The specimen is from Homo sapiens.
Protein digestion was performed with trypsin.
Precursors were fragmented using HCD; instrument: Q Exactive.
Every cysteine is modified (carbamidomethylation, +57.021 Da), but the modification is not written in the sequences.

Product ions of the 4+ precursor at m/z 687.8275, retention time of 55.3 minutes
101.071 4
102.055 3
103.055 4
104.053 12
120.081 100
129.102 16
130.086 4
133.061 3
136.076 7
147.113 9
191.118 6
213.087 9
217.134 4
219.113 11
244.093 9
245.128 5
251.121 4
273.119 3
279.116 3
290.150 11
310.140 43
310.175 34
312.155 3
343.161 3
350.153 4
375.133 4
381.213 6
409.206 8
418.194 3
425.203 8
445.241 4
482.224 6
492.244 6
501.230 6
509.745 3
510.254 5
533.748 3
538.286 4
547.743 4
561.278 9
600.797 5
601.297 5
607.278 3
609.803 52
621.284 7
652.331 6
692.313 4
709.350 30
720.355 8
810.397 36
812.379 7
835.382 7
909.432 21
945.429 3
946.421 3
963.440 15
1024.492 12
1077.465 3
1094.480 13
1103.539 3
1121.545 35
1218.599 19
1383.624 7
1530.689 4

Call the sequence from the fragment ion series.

Converting the precursor at m/z 687.8275 (4+) to neutral mass gives 2747.281 Da.

y ions read from the C-terminal end; the starting point is water plus a proton (19.018):
y1 147.113: +128.095 = K
y2 310.175: +163.062 = Y
y3 425.203: +115.028 = D
y4 538.286: +113.083 = L/I
y5 652.331: +114.045 = N
y6 709.350: +57.019 = G
y7 810.397: +101.047 = T
y9 1024.492: +214.095 = a gap that may be D + V (this step gives no order)
y10 1121.545: +97.053 = P
y11 1218.599: +97.054 = P
From: last y ion; to: whole peptide (MH+); difference: 1529.69 = an unassigned stretch

The b series is read from the N-terminus and starts from a proton (1.007):
b 492.244: +491.237 = an unassigned stretch
b 621.284: +129.040 = E
b 720.355: +99.071 = V
b 835.382: +115.027 = D
b 963.440: +128.058 = Q
b 1094.480: +131.040 = M
b 1383.624: +289.144 = an unassigned stretch
b 1530.689: +147.065 = F

That gives <491.237>EVDQM<289.144>FPP<214.095>TGNLDYK; these steps do not settle the rest. Each L may be isoleucine.

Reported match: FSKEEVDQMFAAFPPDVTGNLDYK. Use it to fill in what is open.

491.237: FSKE, 491.238 by calculation
289.144: FAA, 289.143 by calculation
214.095: DV, 214.095 by calculation
The whole peptide comes to 2747.279 Da, against 2747.281 measured.

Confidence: 0.99
Fragment ions: Q immonium (101.071); E immonium (102.055); M immonium (104.053); F immonium (120.081); y1-H2O (129.102); y1-NH3 (130.086); Y immonium (136.076); y1 (147.113); internal-FA-CO (191.118); internal-PD (213.087); internal-FP-CO (217.134); internal-FA (219.113); internal-DQ (244.093); internal-FP (245.128); internal-MF-CO (251.121); internal-TGN (273.119); internal-MF (279.116); internal-FAA (290.150); internal-PPD (310.140); y2 (310.175); internal-PDV (312.155); internal-VDQ (343.161); internal-MFA (350.153); internal-DQM (375.133); internal-PPDV (409.206); b7++ (418.194); y3 (425.203); b8++ (482.224); b4 (492.244); internal-PPDVT (510.254); y4 (538.286); b9++ (547.743); y10++ (561.278); y11-H2O++ (600.797); y11-H2O++ isotope (601.297); y11++ (609.803); b5 (621.284); y5 (652.331); b12++ (692.313); y6 (709.350); b6 (720.355); y7 (810.397); b7 (835.382); b8-H2O (945.429); b8-NH3 (946.421); b8 (963.440); y9 (1024.492); b9 (1094.480); y10-H2O (1103.539); y10 (1121.545); y11 (1218.599); b12 (1383.624); b13 (1530.689)